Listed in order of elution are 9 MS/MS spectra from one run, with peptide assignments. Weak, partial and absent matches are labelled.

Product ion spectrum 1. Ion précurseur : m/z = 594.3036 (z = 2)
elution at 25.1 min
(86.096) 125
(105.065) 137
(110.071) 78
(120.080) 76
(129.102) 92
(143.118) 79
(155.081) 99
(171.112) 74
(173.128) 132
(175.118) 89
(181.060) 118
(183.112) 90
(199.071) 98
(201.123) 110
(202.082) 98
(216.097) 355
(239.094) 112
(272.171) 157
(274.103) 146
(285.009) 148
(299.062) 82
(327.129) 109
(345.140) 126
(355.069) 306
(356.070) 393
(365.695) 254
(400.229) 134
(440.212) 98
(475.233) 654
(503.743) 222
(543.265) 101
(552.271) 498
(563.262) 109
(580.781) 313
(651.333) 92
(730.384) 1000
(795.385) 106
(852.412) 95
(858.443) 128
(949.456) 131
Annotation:
mz,ion
175.118,y1 +R
730.384,y7
365.695,y7(2+)
858.443,y9 +GA
201.123,b2 +LS
183.112,b2-H2O
440.212,b5-H2O
173.128,a2
274.103,SEG internal
345.140,SEGA internal
86.096,imm. L/I
Match: LSEGAPSSVNAR
Certainty: 0.75
Also possible: none in contention

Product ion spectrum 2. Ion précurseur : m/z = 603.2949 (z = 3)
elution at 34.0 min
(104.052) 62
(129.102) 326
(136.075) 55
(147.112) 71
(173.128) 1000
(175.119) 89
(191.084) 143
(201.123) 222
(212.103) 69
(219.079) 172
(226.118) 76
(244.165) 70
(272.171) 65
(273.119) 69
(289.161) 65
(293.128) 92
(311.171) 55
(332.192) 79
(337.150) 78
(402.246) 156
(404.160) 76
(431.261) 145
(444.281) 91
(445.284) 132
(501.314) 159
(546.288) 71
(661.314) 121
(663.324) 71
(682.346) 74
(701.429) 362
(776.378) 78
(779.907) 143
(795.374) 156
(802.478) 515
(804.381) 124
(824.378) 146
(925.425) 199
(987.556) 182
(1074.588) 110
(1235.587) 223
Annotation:
mz,ion
147.112,y1 +K
332.192,y4 +GGA
431.261,y5 +V
546.288,y6 +D
661.314,y7 +D
824.378,y8 +Y
925.425,y9 +T
1235.587,y12 +PNV
682.346,y13(2+) +K
804.381,y15(2+) +ED
201.123,b2 +TV
129.102,y1-H2O
795.374,y15-H2O(2+)
173.128,a2
212.103,PN internal
311.171,PNV internal
136.075,imm. Y
Match: TVEDKPNVTYDDVGGAK
Certainty: 0.99
Also possible: none in contention
Modifications: none; Calculated mass: 1806.8636 Da; Precursor error: -0.4 ppm; Order not shown by the fragments: T1-V2, E3-D4, P6-V8, G14-A16

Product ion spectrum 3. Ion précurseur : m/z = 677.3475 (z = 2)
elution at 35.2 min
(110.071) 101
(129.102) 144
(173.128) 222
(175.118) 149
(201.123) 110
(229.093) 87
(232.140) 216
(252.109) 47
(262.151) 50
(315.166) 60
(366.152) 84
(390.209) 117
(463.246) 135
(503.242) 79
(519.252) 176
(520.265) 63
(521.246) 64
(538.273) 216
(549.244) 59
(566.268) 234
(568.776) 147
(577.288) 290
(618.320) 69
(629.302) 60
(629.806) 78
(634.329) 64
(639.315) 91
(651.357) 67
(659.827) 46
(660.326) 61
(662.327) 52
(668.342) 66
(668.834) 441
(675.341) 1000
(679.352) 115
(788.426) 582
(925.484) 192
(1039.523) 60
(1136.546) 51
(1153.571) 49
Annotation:
mz,ion
175.118,y1 +R
262.151,y2 +S
390.209,y3 +Q
519.252,y4 +E
618.320,y5 +V
675.341,y6 +G
788.426,y7 +L
925.484,y8 +H
463.246,y8(2+)
1039.523,y9 +N
520.265,y9(2+)
1153.571,y10 +N
577.288,y10(2+)
201.123,b2 +SI
315.166,b3 +N
566.268,b5 +NH
679.352,b6 +L
1136.546,y10-NH3
568.776,y10-NH3(2+)
549.244,b5-NH3
662.327,b6-NH3
173.128,a2
538.273,a5
651.357,a6
668.342,p-H2O(2+)
668.834,p-NH3(2+)
229.093,NN internal
252.109,NH internal
366.152,NNH internal
110.071,imm. H
Match: SINNHLGVEQSR
Certainty: 0.99
Also possible: none in contention
Modifications: none; Calculated mass: 1352.6797 Da; Precursor error: +0.6 ppm; Order not shown by the fragments: S1-I2

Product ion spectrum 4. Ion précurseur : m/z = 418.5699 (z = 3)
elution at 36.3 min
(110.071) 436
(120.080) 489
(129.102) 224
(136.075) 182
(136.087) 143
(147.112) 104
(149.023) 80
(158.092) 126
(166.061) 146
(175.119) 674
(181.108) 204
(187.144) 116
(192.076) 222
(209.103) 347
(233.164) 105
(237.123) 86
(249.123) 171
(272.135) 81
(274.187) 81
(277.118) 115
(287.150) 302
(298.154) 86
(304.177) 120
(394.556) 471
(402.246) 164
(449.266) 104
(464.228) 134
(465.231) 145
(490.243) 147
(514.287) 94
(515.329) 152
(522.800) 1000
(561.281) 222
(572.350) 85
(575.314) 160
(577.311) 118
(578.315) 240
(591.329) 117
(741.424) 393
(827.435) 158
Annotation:
mz,ion
175.119,y1 +R
402.246,y3 +LN
515.329,y4 +L
741.424,y6 +PE
449.266,y7(2+) +R
522.800,y8(2+) +F
591.329,y9(2+) +H
394.556,y9(3+)
209.103,b2 +AH
158.092,y1-NH3
272.135,y2-NH3
514.287,y8-NH3(2+)
181.108,a2
304.177,FR internal
110.071,imm. H
120.080,imm. F
Match: AHFRPELLNR selected as M+1
Certainty: 0.99
Also possible: none in contention
Modifications: none; Calculated mass: 1251.6836 Da; Order not shown by the fragments: P5-E6, L8-N9

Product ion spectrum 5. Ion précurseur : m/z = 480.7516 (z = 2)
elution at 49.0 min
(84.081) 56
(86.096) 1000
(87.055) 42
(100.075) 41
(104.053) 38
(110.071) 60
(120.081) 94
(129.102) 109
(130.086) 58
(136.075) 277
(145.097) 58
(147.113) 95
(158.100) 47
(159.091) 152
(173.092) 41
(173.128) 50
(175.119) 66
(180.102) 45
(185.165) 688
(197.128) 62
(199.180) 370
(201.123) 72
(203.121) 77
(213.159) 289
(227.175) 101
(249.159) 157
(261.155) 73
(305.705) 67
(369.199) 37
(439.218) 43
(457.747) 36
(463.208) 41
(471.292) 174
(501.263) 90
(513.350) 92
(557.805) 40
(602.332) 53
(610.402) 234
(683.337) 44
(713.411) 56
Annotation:
mz,ion
147.113,y1 +K
261.155,y2 +N
471.292,y4 +PL
602.332,y5 +M
173.092,b2 +AT
129.102,y1-H2O
130.086,y1-NH3
145.097,a2
84.081,imm. K-NH3
86.096,imm. L/I
87.055,imm. N
104.053,imm. M
159.091,imm. W
Match: ATWMPLNK
Certainty: 0.85
Also possible: none in contention
Modifications: none; Calculated mass: 959.4899 Da; Precursor error: -1.3 ppm; Order not shown by the fragments: A1-T2, P5-L6

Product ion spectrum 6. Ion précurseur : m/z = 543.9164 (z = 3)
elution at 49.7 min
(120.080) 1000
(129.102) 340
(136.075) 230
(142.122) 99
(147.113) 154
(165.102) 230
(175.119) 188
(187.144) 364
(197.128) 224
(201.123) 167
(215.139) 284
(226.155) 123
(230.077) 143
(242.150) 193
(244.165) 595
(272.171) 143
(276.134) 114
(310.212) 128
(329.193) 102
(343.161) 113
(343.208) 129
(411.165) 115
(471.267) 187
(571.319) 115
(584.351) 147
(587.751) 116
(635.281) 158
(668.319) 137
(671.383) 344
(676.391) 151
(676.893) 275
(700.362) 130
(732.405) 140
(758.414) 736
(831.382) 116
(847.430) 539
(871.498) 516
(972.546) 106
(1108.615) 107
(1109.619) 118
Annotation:
mz,ion
147.113,y1 +K
668.319,y5
831.382,y6 +Y
587.751,y9(2+) +NND
230.077,b2 +ND
343.161,b3 +L
129.102,y1-H2O
635.281,y10-H2O(2+)
120.080,imm. F
136.075,imm. Y
Match: NDLINNDYCFDRK
Certainty: 0.95
Also possible: none in contention
Modifications: none; Calculated mass: 1628.7253 Da; Precursor error: +1.3 ppm; Order not shown by the fragments: N1-D2, N5-D7, C9-R12

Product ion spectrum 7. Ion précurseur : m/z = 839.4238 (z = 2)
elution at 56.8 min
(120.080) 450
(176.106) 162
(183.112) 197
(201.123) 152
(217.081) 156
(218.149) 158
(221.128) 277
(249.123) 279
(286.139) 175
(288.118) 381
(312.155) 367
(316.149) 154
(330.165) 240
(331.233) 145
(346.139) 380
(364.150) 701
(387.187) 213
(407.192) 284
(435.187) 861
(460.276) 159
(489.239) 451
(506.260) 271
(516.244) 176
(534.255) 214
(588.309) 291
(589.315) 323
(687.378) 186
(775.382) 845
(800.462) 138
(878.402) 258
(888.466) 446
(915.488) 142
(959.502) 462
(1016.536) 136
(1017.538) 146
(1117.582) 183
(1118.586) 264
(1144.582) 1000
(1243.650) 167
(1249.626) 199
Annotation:
mz,ion
489.239,y4
588.309,y5 +V
687.378,y6 +V
800.462,y7 +L
915.488,y8 +D
1016.536,y9 +T
1117.582,y10 +T
201.123,b2 +LS
330.165,b3 +E
183.112,b2-H2O
312.155,b3-H2O
316.149,SEV internal
589.315,y5 iso1
1017.538,y9 iso1
1118.586,y10 iso1
Match: LSEVMTTDLVVGQER selected as M+1
Certainty: 0.90
Also possible: none in contention
Modifications: none; Calculated mass: 1675.8451 Da; Order not shown by the fragments: L1-S2, V4-M5, G12-R15

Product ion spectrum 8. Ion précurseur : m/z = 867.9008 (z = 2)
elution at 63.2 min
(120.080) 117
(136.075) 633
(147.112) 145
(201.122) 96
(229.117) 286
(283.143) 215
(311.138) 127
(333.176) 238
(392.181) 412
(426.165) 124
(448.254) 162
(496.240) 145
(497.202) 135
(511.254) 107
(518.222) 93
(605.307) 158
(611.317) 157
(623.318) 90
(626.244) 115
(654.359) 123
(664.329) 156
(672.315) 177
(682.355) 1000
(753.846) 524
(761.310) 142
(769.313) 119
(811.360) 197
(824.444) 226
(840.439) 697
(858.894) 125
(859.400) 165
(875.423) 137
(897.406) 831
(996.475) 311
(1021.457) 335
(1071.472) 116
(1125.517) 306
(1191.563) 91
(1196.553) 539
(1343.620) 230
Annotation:
mz,ion
147.112,y1 +K
333.176,y3 +GE
496.240,y4 +Y
664.329,y6 +PA
875.423,y8 +PN
1125.517,y10 +E(na)V
1196.553,y11 +A
1343.620,y12 +F
672.315,y12(2+)
753.846,y13(2+) +Y
811.360,y14(2+) +D
229.117,b2 +ID
392.181,b3 +Y
761.310,b6 +FAE(na)
1071.472,b9 +VPN
201.122,a2
858.894,p-H2O(2+)
283.143,YF-CO internal
311.138,YF internal
426.165,DYF internal
497.202,DYFA internal
518.222,PAYGE internal
120.080,imm. F
136.075,imm. Y
859.400,p-H2O(2+) iso1
Match: IDYFAEVPNPAYGEK with a sodium ion in place of a proton (+21.982 Da) (unlocalised)
Certainty: 0.90
Also possible: none in contention

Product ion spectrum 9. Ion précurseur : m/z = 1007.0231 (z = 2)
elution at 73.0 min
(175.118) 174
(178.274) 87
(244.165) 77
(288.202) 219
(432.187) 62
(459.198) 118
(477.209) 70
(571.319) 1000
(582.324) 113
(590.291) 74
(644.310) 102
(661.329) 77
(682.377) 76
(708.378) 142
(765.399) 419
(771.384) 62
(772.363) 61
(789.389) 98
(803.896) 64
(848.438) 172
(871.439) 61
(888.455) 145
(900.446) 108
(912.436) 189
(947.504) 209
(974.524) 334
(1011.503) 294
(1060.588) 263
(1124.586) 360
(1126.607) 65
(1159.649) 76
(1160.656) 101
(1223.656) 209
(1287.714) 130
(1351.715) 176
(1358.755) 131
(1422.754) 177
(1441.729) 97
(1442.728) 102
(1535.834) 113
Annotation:
mz,ion
175.118,y1 +R
288.202,y2 +I
571.319,y5 +PGE
708.378,y6 +H
765.399,y7 +G
912.436,y8 +M(ox)
1011.503,y9 +V
1124.586,y10 +I
1223.656,y11 +V
1351.715,y12 +Q
1422.754,y13 +A
1535.834,y14 +L
477.209,b5
590.291,b6 +L
661.329,b7 +A
789.389,b8 +Q
888.455,b9 +V
1441.729,b14
848.438,y8-CH4SO
947.504,y9-CH4SO
1060.588,y10-CH4SO
1159.649,y11-CH4SO
1287.714,y12-CH4SO
1358.755,y13-CH4SO
459.198,b5-H2O
771.384,b8-H2O
772.363,b8-NH3
974.524,p-CH4SO(2+)
1160.656,y11-CH4SO iso1
1442.728,b14 iso1
Match: GANSFLAQVIVM(ox)GHPGEIR selected as M+1
Certainty: 0.99
Also possible: none in contention
Modifications: oxidation on M12; Calculated mass: 2011.0309 Da; Order not shown by the fragments: G1-F5, P15-E17

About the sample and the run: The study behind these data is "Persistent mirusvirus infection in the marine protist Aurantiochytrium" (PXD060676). Cell pellets lysed in NP-40/deoxycholate buffer, benzonase-treated, SDS/DTT denatured, alkylated, bead-based (SP3-like) cleanup, trypsin/Lys-C digestion, SPE desalting; nanoLC C18 on Orbitrap Fusion Lumos, DDA or DIA with three gas-phase m/z range injections. Experimental condition: organism: Aurantiochytrium limacinum; strain: ATCC MYA-1381. Protease: trypsin. These are HCD spectra acquired on Orbitrap Fusion Lumos.